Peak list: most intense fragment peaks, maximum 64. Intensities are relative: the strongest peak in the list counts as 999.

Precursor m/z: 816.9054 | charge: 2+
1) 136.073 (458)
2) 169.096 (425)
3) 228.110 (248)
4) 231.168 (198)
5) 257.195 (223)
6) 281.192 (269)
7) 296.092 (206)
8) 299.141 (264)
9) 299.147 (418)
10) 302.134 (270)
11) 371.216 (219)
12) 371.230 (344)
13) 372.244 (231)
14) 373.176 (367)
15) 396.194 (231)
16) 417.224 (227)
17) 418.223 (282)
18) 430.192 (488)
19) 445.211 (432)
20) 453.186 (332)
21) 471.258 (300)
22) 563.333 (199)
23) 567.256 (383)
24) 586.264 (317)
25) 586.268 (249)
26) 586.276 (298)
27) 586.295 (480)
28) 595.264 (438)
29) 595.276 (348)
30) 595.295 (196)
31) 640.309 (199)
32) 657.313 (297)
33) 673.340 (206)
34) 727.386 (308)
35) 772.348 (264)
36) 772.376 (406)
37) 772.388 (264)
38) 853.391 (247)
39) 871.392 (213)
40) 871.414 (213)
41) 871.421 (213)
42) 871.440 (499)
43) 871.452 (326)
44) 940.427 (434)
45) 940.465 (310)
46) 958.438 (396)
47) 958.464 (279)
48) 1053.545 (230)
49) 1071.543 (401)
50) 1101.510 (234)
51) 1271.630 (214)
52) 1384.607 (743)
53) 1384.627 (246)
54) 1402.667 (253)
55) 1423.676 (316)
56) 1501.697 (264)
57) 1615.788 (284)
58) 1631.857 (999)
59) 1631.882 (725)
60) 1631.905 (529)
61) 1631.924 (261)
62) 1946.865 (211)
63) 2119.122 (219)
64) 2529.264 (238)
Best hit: ADKDGVADVSIEDSVI - 99%
PTMs: none | Elemental formula: C68H113N17O29 | Theoretical neutral mass: 1631.7890 Da | Error: +4.4 ppm | Intensity explained: 23% | Backbone bonds with an ion: 9 of 15 | Protein: Superoxide dismutase [Cu-Zn] (SOD1, P00441) | Location: 90-105 | Species: Homo sapiens | Measured neutral mass: 1631.796 Da | Stretches of unproven order: A1-D4, G5-V6, E12-S14
Annotated peaks: y2 = 231.168; internal DVS = 302.134; b4 = 430.192; b6 = 586.276; b7 = 657.313; b8 = 772.348; y15-H2O^2 = 772.376; b9-H2O = 853.391; b9 = 871.414; b10-H2O = 940.427; b10 = 958.438; y9-H2O = 958.464; b11 = 1071.543; b14-H2O = 1384.627; b15 = 1501.697

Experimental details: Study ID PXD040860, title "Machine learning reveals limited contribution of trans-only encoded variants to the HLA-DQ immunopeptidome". The sample was obtained from Homo sapiens. The sample: run type: fraction series; strain: IHW09031; material: HLA-homozygous B lymphoblastoid cells; medium: RPMI with 15% fetal bovine serum and sodium pyruvate; extract: HLA-DQ-bound peptides (SPVL3 antibody affinity eluate); fraction: RP-HPLC fraction 22. No protease digestion was performed before the peptides were measured. Data were collected on TripleTOF 5600.